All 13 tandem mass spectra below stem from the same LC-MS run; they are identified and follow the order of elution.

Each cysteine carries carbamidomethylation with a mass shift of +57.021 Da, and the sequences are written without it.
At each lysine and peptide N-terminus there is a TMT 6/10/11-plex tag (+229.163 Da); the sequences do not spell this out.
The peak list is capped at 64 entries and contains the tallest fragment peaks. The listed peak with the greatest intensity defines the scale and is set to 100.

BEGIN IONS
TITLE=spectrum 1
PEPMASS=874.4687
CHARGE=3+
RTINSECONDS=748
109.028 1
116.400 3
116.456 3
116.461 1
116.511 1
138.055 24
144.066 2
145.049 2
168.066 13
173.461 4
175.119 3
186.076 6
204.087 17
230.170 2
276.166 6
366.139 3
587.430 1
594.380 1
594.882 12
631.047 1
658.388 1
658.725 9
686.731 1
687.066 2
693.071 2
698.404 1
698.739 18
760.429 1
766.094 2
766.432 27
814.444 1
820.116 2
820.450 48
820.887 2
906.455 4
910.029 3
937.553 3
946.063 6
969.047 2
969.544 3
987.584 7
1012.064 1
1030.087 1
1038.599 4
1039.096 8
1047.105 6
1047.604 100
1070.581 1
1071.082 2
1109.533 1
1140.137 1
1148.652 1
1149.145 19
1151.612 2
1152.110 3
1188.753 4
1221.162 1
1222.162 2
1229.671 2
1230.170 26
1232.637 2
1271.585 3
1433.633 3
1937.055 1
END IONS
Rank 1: KKEDALN[+730.2644]ETR
Confidence: 0.90
Alternative assignments: none in contention
Mods: an N-glycan of composition HexNAc2Hex2 on N7 | Source protein: Clusterin (CLU, P10909)
Fragment matches: 138.055: ox HexNAc fragment, 144.066: ox HexNAc fragment, 168.066: ox HexNAc-2H2O, 175.119: y1, 186.076: ox HexNAc-H2O, 204.087: ox HexNAc, 230.170: intact tag, 276.166: y2, 366.139: ox HexHexNAc, 587.430: b1, 594.882: b4^2+, 631.047: Y0^3+, 698.739: Y1^3+, 766.432: Y2^3+, 820.450: Y3^3+, 946.063: Y0^2+, 1047.604: Y1^2+, 1149.145: Y2^2+, 1188.753: b4, 1230.170: Y3^2+

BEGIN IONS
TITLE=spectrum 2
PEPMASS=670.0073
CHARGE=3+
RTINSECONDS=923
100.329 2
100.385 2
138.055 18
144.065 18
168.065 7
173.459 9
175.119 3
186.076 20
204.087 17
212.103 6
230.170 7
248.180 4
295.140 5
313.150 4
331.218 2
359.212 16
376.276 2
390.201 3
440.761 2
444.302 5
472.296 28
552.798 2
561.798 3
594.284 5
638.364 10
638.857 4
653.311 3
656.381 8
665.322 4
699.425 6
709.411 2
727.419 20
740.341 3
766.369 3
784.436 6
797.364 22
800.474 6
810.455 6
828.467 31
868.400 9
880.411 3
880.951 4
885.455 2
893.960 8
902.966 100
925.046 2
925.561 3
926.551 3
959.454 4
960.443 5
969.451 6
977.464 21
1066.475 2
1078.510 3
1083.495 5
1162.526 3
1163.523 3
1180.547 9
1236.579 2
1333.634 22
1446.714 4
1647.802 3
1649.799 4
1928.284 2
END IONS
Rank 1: ELPSATPNTAGSSSTR and O-linked sugar of composition HexNAc1 (+203.079 Da), position not fixed by the fragments
Confidence: 0.90
Alternative assignments: none in contention
Fragment matches: 138.055: ox HexNAc fragment, 144.065: ox HexNAc fragment, 168.065: ox HexNAc-2H2O, 175.119: y1, 186.076: ox HexNAc-H2O, 204.087: ox HexNAc, 212.103: int. PN, 230.170: intact tag, 295.140: int. TPN-18, 313.150: int. TPN, 331.218: a1, 359.212: b1, 444.302: a2, 472.296: b2, 594.284: y6, 638.364: b4-18, 656.381: b4, 665.322: y7, 699.425: a5, 709.411: b5-18, 727.419: b5, 766.369: y8, 800.474: a6, 810.455: b6-18, 828.467: b6, 880.411: y9, 902.966: Y0^2+, 959.454: y10-18, 960.443: y10-17, 977.464: y10, 1078.510: y11, 1236.579: y13, 1333.634: y14, 1446.714: y15

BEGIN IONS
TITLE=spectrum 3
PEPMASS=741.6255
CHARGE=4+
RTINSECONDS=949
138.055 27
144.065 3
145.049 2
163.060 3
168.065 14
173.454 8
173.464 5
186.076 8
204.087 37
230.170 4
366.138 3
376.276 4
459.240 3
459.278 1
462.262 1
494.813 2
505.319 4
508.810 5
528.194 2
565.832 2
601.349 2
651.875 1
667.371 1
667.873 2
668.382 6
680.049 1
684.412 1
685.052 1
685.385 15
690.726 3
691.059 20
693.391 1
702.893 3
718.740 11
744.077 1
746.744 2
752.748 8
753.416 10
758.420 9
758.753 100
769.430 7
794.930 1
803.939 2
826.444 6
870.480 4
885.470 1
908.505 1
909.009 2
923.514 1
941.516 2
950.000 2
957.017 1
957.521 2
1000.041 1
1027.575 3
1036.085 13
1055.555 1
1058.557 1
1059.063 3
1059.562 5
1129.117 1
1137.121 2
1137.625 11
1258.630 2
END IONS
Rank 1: NDKTVN[+892.3172]ATTYEK
Confidence: 0.90
Alternative assignments: none in contention
Mods: an N-glycan of composition HexNAc2Hex3 on N6 | Source protein: Equatorin (EQTN, Q9NQ60)
Fragment matches: 138.055: ox HexNAc fragment, 144.065: ox HexNAc fragment, 168.065: ox HexNAc-2H2O, 186.076: ox HexNAc-H2O, 204.087: ox HexNAc, 230.170: intact tag, 366.138: ox HexHexNAc, 376.276: y1, 459.240: b2, 459.278: b4^2+, 505.319: y2, 508.810: b5^2+, 528.194: ox Hex2HexNAc, 565.832: b6^2+, 601.349: b7^2+, 651.875: b8^2+, 668.382: y3, 691.059: Y0^3+, 693.391: b9-18^2+, 758.753: Y1^3+, 769.430: y4, 826.444: Y2^3+, 870.480: y5, 941.516: y6, 1036.085: Y0^2+, 1055.555: y7, 1137.625: Y1^2+

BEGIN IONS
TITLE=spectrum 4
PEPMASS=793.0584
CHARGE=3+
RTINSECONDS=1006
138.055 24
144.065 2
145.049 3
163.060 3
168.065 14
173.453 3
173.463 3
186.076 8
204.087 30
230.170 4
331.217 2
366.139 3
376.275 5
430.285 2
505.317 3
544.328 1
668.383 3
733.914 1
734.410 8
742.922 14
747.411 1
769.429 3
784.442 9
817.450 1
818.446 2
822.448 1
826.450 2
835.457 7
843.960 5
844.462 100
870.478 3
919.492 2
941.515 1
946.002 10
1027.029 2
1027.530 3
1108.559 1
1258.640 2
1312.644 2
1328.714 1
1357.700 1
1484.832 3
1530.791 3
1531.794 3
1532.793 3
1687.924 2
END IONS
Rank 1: TVN[+892.3172]ATTYEK
Confidence: 0.90
Alternative assignments: none in contention
Mods: an N-glycan of composition HexNAc2Hex3 on N3 | Source protein: Equatorin (EQTN, Q9NQ60)
Fragment matches: 138.055: ox HexNAc fragment, 144.065: ox HexNAc fragment, 168.065: ox HexNAc-2H2O, 186.076: ox HexNAc-H2O, 204.087: ox HexNAc, 230.170: intact tag, 331.217: b1, 366.139: ox HexHexNAc, 376.275: y1, 430.285: b2, 505.317: y2, 544.328: b3, 668.383: y3, 742.922: Y0^2+, 769.429: y4, 844.462: Y1^2+, 870.478: y5, 941.515: y6, 946.002: Y2^2+, 1027.029: Y3^2+, 1027.530: Y3^2+ isotope, 1484.832: Y0, 1687.924: Y1

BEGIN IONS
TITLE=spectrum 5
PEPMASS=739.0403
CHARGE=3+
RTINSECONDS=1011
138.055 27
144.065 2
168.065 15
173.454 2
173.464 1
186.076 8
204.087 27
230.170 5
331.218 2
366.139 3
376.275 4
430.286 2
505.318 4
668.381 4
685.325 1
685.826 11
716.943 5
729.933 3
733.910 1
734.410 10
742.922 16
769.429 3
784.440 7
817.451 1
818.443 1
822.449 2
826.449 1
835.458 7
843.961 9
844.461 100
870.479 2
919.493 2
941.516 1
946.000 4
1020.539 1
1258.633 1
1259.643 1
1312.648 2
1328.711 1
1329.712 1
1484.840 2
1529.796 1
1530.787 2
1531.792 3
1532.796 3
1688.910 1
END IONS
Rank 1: TVN[+730.2644]ATTYEK
Confidence: 0.90
Alternative assignments: none in contention
Mods: an N-glycan of composition HexNAc2Hex2 on N3 | Source protein: Equatorin (EQTN, Q9NQ60)
Fragment matches: 138.055: ox HexNAc fragment, 144.065: ox HexNAc fragment, 168.065: ox HexNAc-2H2O, 186.076: ox HexNAc-H2O, 204.087: ox HexNAc, 230.170: intact tag, 331.218: b1, 366.139: ox HexHexNAc, 376.275: y1, 430.286: b2, 505.318: y2, 668.381: y3, 742.922: Y0^2+, 769.429: y4, 844.461: Y1^2+, 870.479: y5, 941.516: y6, 946.000: Y2^2+, 1484.840: Y0

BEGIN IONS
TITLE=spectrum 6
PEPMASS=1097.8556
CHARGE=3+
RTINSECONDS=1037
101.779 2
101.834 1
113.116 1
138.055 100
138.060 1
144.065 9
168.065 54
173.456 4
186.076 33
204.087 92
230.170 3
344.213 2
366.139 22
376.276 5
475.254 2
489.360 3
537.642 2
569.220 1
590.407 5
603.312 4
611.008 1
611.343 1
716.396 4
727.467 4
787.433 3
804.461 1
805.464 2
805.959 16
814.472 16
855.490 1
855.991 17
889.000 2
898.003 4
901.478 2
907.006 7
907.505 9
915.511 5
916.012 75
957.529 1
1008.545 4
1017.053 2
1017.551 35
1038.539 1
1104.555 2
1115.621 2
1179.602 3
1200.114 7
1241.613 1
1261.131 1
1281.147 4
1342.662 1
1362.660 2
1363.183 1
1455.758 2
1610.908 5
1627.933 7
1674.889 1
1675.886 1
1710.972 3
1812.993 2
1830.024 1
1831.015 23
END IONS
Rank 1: NMQIAN[+1663.6082]HTLK
Confidence: 0.90
Alternative assignments: none in contention
Mods: an N-glycan of composition HexNAc5Hex4 on N6 | Source protein: Angiotensin-converting enzyme (ACE, P12821)
Fragment matches: 138.055: ox HexNAc fragment, 144.065: ox HexNAc fragment, 168.065: ox HexNAc-2H2O, 186.076: ox HexNAc-H2O, 204.087: ox HexNAc, 230.170: intact tag, 344.213: b1, 366.139: ox HexHexNAc, 376.276: y1, 475.254: b2, 489.360: y2, 590.407: y3, 603.312: b3, 611.008: Y1^3+, 611.343: Y1^3+ isotope, 716.396: b4, 727.467: y4, 787.433: b5, 814.472: Y0^2+, 901.478: b6, 916.012: Y1^2+, 1017.551: Y2^2+, 1038.539: b7, 1179.602: Y4^2+, 1627.933: Y0, 1831.015: Y1

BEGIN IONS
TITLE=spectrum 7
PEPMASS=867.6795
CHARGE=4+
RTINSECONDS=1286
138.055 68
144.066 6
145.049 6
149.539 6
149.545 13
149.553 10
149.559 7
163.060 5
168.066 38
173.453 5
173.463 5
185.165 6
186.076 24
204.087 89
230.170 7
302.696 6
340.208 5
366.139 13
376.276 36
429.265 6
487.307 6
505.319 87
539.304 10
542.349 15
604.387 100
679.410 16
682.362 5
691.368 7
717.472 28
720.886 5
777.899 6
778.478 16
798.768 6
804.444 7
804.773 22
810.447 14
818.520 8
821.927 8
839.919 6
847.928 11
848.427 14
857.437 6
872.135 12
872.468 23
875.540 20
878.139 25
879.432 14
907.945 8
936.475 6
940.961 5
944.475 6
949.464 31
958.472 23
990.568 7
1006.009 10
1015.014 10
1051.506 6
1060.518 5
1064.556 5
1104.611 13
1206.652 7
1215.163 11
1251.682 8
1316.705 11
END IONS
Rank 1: QAIHVGNQTFNDGTIVEK, glycosylated (about 1038 Da of glycan, composition uncertain)
Confidence: 0.90
Alternative assignments: none in contention
Fragment matches: 138.055: ox HexNAc fragment, 144.066: ox HexNAc fragment, 168.066: ox HexNAc-2H2O, 186.076: ox HexNAc-H2O, 204.087: ox HexNAc, 230.170: intact tag, 302.696: y3^2+, 340.208: b4^2+, 366.139: ox HexHexNAc, 376.276: y1, 429.265: b2, 487.307: y2-18, 505.319: y2, 539.304: b8^2+, 542.349: b3, 604.387: y3, 679.410: b4, 691.368: y17^3+, 717.472: y4, 777.899: b12^2+, 778.478: b5, 810.447: Y0^3+, 818.520: y5, 847.928: b14-18^2+, 848.427: b14-17^2+, 875.540: y6, 878.139: Y1^3+, 990.568: y7, 1104.611: y8, 1215.163: Y0^2+, 1251.682: y9, 1316.705: Y1^2+

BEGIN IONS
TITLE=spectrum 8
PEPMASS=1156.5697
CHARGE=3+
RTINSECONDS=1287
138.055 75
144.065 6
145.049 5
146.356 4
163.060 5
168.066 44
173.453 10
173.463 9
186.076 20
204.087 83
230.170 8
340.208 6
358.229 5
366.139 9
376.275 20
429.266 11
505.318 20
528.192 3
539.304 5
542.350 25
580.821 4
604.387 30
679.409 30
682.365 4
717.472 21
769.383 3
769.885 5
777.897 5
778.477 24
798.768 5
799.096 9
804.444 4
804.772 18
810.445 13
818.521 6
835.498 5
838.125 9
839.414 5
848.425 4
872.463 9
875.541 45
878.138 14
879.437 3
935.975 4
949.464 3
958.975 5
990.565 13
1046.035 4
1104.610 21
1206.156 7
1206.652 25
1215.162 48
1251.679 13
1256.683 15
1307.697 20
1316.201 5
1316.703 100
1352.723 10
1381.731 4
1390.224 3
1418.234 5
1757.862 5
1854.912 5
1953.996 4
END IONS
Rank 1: QAIHVGNQTFNDGTIVEK plus an N-glycan near 1038 Da; its composition is open
Confidence: 0.90
Alternative assignments: none in contention
Fragment matches: 138.055: ox HexNAc fragment, 144.065: ox HexNAc fragment, 168.066: ox HexNAc-2H2O, 186.076: ox HexNAc-H2O, 204.087: ox HexNAc, 230.170: intact tag, 340.208: b4^2+, 358.229: b1, 366.139: ox HexHexNAc, 376.275: y1, 429.266: b2, 505.318: y2, 528.192: ox Hex2HexNAc, 539.304: b8^2+, 542.350: b3, 580.821: b9-18^2+, 604.387: y3, 679.409: b4, 717.472: y4, 769.383: b12-17^2+, 769.885: b12-17^2+ isotope, 777.897: b12^2+, 778.477: b5, 810.445: Y0^3+, 818.521: y5, 835.498: b6, 848.425: b14-17^2+, 875.541: y6, 878.138: Y1^3+, 935.975: y15-17^2+, 990.565: y7, 1104.610: y8, 1215.162: Y0^2+, 1251.679: y9, 1307.697: b10-18, 1316.703: Y1^2+, 1352.723: y10, 1418.234: Y2^2+

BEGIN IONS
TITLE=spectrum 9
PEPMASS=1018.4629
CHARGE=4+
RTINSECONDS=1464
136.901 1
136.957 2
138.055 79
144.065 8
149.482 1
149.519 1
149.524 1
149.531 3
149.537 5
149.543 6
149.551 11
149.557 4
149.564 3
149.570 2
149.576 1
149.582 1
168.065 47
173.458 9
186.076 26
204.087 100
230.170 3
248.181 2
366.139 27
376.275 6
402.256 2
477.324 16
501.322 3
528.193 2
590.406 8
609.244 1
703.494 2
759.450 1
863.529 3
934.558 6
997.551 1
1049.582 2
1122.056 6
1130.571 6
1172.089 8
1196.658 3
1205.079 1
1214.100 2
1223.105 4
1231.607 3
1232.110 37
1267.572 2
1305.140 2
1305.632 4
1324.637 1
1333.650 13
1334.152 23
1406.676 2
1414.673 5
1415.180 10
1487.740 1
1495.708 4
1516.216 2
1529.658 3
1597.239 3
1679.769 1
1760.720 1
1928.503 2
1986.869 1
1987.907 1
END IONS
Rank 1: TAVN[+1809.6661]CSSDFDACLITK selected as M+1
Confidence: 0.90
Alternative assignments: none in contention
Mods: an N-glycan of composition HexNAc5Hex4Fuc1 on N4 | Source protein: CD59 glycoprotein (CD59, P13987)
Fragment matches: 138.055: ox HexNAc fragment, 144.065: ox HexNAc fragment, 168.065: ox HexNAc-2H2O, 186.076: ox HexNAc-H2O, 204.087: ox HexNAc, 230.170: intact tag, 366.139: ox HexHexNAc, 376.275: y1, 402.256: b2, 477.324: y2, 501.322: b3, 528.193: ox Hex2HexNAc, 590.406: y3, 703.494: y4, 863.529: y5, 934.558: y6, 1049.582: y7, 1130.571: Y0^2+, 1196.658: y8, 1232.110: Y1^2+, 1305.140: Y1+Fuc^2+, 1305.632: Y1+Fuc^2+ isotope, 1333.650: Y2^2+, 1334.152: Y2^2+ isotope, 1406.676: Y2+Fuc^2+, 1414.673: Y3^2+, 1415.180: Y3^2+ isotope, 1495.708: Y4^2+

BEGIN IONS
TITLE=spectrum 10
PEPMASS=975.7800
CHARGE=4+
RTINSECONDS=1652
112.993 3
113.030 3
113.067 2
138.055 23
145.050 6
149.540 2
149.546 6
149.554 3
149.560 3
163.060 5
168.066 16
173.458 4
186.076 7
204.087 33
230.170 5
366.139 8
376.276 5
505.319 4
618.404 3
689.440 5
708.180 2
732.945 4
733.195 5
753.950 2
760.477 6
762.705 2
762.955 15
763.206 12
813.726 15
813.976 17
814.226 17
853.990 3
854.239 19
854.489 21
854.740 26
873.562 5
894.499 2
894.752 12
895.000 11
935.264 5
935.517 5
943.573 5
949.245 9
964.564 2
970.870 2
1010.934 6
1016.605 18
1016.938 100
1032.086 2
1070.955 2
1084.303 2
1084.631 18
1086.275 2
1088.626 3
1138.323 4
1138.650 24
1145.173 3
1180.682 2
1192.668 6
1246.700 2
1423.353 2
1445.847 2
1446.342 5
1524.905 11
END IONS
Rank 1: NLEKN[+1054.3700]STKQEILAALEK
Confidence: 0.90
Alternative assignments: none in contention
Mods: an N-glycan of composition HexNAc2Hex4 on N5 | Source protein: Prosaposin (PSAP, P07602)
Fragment matches: 138.055: ox HexNAc fragment, 168.066: ox HexNAc-2H2O, 186.076: ox HexNAc-H2O, 204.087: ox HexNAc, 230.170: intact tag, 366.139: ox HexHexNAc, 376.276: y1, 505.319: y2, 618.404: y3, 689.440: y4, 760.477: y5, 762.955: Y1^4+, 763.206: Y1^4+ isotope, 813.726: Y2^4+, 813.976: Y2^4+ isotope, 814.226: Y2^4+ 2nd isotope, 854.239: Y3^4+, 854.489: Y3^4+ isotope, 854.740: Y3^4+ 2nd isotope, 873.562: y6, 894.752: Y4^4+, 895.000: Y4^4+ isotope, 935.264: Y5^4+, 935.517: Y5^4+ isotope, 949.245: Y0^3+, 1016.938: Y1^3+, 1084.631: Y2^3+, 1138.650: Y3^3+, 1192.668: Y4^3+, 1423.353: Y0^2+, 1524.905: Y1^2+

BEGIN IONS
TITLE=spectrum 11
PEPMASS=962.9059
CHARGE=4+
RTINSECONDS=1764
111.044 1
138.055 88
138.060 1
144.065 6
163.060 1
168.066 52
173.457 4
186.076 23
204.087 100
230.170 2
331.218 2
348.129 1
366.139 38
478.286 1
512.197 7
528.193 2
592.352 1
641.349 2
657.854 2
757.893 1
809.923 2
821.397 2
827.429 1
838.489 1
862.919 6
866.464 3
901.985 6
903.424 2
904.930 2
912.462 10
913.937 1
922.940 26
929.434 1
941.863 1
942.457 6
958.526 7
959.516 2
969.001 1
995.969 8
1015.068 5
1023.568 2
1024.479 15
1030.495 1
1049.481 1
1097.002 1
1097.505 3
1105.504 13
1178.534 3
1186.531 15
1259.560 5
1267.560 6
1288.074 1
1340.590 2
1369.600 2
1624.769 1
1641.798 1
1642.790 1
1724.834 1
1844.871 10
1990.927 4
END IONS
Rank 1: TFYWDFYTNR, glycosylated (about 2206 Da of glycan, composition uncertain), taking the precursor as the M+1 isotope peak
Confidence: 0.90
Alternative assignments: none in contention
Fragment matches: 138.055: ox HexNAc fragment, 144.065: ox HexNAc fragment, 168.066: ox HexNAc-2H2O, 186.076: ox HexNAc-H2O, 204.087: ox HexNAc, 230.170: intact tag, 331.218: b1, 366.139: ox HexHexNAc, 478.286: b2, 512.197: ox HexHexNAcFuc, 528.193: ox Hex2HexNAc, 641.349: b3, 821.397: Y0^2+, 827.429: b4, 922.940: Y1^2+, 942.457: b5, 995.969: Y1+Fuc^2+, 1024.479: Y2^2+, 1097.505: Y2+Fuc^2+, 1105.504: Y3^2+, 1186.531: Y4^2+, 1267.560: Y5^2+, 1641.798: Y0, 1642.790: Y0 isotope, 1844.871: Y1, 1990.927: Y1+Fuc

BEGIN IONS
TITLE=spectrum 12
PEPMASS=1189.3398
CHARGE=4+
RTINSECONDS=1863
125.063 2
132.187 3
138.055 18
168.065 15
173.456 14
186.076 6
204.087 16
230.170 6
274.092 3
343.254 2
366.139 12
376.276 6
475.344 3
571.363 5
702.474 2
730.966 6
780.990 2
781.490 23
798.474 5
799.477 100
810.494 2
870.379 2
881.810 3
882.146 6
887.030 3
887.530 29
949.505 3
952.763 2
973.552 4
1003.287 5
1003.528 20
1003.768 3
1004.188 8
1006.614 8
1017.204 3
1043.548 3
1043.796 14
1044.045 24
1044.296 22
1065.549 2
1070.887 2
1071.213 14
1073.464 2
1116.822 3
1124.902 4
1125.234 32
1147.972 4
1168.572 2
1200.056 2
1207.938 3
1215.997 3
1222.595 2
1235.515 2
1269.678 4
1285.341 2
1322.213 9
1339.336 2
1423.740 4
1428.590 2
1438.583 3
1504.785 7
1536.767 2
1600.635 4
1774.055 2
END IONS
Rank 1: LLDLDPRPTMDGDPDTPKPVSFTVK + O-linked sugar of composition HexNAc2Hex2NeuAc2 (+1312.455 Da) (site open)
Confidence: 0.90
Alternative assignments: none in contention
Fragment matches: 138.055: ox HexNAc fragment, 168.065: ox HexNAc-2H2O, 186.076: ox HexNAc-H2O, 204.087: ox HexNAc, 230.170: intact tag, 274.092: ox NeuAc-H2O, 343.254: b1, 366.139: ox HexHexNAc, 376.276: y1, 475.344: y2, 571.363: b3, 730.966: y9^2+, 781.490: y10^2+, 799.477: b5, 810.494: y5, 881.810: y20^3+, 882.146: y20^3+ isotope, 887.530: y12^2+, 973.552: y14^2+, 1006.614: y7, 1147.972: Y0^3+, 1322.213: y20^2+, 1774.055: y12

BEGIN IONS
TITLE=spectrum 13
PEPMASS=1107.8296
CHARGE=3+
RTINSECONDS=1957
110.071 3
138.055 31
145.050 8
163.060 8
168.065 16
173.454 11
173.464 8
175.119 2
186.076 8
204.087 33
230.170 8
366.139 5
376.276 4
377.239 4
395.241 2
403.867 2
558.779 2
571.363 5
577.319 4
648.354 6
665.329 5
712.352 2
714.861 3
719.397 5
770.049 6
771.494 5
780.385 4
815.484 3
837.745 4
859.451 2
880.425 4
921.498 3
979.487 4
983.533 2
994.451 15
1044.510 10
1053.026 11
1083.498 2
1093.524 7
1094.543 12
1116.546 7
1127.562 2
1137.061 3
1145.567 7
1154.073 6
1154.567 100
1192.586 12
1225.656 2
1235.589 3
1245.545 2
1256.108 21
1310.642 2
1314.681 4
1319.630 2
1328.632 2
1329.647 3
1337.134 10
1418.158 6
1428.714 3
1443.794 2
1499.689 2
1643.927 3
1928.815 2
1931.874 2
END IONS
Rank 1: FAEAACDVVHVMLN[+1216.4229]GSR
Confidence: 0.90
Alternative assignments: none in contention
Mods: an N-glycan of composition HexNAc2Hex5 on N14 | Source protein: ADP-ribosyl cyclase/cyclic ADP-ribose hydrolase 1 (CD38, P28907)
Fragment matches: 110.071: imm H, 138.055: ox HexNAc fragment, 168.065: ox HexNAc-2H2O, 175.119: y1, 186.076: ox HexNAc-H2O, 204.087: ox HexNAc, 230.170: intact tag, 366.139: ox HexHexNAc, 377.239: b1, 577.319: b3, 648.354: b4, 665.329: b10^2+, 714.861: b11^2+, 719.397: b5, 770.049: Y1^3+, 780.385: b12^2+, 837.745: Y2^3+, 994.451: b7, 1053.026: Y0^2+, 1093.524: b8, 1154.567: Y1^2+, 1192.586: b9, 1256.108: Y2^2+, 1329.647: b10, 1337.134: Y3^2+, 1418.158: Y4^2+, 1428.714: b11

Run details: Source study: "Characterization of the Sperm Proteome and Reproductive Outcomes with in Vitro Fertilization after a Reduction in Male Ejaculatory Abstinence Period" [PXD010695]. Species of origin: Homo sapiens. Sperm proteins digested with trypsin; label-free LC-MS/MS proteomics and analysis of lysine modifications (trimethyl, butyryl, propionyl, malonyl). Recorded for this sample: material: sperm from semen; clinical group: normal. The digesting enzyme was trypsin. Which instrument and fragmentation? Orbitrap Fusion and HCD.